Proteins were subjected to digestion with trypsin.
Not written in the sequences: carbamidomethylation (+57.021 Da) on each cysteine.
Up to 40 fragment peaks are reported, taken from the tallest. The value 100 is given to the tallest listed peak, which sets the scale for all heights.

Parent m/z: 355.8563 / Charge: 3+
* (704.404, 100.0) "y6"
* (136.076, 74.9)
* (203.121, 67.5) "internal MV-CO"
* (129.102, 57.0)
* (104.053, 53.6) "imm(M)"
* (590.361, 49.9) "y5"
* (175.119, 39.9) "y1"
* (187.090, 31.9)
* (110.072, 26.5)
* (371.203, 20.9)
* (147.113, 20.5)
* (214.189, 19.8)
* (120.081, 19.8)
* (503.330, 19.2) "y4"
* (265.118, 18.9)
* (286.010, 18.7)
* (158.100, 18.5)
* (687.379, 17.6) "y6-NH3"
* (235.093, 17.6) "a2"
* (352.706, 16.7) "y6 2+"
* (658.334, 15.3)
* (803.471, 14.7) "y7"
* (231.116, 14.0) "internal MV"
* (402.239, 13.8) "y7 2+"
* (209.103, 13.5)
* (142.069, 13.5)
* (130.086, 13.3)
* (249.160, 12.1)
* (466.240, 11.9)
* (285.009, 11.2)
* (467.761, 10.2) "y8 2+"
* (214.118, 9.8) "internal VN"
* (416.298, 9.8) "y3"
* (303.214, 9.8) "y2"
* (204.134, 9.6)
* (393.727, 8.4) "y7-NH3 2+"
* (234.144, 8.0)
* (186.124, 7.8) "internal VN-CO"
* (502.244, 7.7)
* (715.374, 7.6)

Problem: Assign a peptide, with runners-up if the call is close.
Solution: MMVNSSIKR, confident

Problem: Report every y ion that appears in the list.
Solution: y1, y2, y3, y4, y5, y6, y7 and y8.

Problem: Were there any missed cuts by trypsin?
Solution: Missed sites: 1, after K8.

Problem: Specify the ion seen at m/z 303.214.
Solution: That peak, m/z 303.214, is y2: the last 2 residues (KR), charge 1+.

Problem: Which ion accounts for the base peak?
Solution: The identity of the m/z 704.404 peak is y6: the last 6 residues (NSSIKR), charge 1+.